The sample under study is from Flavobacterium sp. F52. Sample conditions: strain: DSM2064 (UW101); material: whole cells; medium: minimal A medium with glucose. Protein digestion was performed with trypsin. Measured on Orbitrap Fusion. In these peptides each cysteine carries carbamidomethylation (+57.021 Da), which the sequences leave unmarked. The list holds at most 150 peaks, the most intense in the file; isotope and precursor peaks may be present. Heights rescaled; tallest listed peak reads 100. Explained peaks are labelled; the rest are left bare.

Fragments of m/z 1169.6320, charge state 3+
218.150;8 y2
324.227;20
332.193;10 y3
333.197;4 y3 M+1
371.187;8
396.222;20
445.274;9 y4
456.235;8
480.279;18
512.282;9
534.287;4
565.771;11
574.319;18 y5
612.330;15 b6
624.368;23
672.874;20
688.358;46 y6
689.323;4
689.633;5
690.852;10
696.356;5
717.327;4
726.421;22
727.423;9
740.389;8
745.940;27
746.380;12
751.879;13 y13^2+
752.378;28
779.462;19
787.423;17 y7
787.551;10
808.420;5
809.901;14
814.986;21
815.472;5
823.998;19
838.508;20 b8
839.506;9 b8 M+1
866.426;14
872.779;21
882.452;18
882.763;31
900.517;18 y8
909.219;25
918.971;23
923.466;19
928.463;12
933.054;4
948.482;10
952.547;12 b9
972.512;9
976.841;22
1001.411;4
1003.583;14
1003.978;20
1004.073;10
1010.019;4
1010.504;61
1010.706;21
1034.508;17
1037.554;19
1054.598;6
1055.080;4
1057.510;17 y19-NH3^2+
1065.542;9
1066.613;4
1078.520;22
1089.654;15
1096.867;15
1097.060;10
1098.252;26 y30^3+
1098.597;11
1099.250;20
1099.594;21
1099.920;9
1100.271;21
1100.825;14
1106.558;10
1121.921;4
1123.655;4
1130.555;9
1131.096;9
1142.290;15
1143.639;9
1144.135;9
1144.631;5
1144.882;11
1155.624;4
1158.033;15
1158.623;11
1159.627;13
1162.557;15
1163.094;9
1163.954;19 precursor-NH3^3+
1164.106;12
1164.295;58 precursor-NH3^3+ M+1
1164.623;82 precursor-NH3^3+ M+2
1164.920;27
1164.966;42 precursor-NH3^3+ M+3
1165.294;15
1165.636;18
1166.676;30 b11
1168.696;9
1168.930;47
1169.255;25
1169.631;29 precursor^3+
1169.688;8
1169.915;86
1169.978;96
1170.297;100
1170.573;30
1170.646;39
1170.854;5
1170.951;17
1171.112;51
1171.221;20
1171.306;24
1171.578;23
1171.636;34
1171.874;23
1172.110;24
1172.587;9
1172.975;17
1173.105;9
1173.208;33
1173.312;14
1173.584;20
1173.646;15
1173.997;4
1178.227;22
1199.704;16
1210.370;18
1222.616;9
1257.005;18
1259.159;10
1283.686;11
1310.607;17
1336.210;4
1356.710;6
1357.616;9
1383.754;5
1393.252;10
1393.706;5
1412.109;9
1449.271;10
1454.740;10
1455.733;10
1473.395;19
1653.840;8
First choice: TLPSNVLINTIPLISSLNNPTM(ox)QEIVNELNAK
Match confidence: 90%
Mods: oxidation on M22
Calculated mass: 3505.8702 Da
Precursor error: +1.1 ppm
Backbone bonds with an ion: 13 of 31
Neutral mass: 3505.874 Da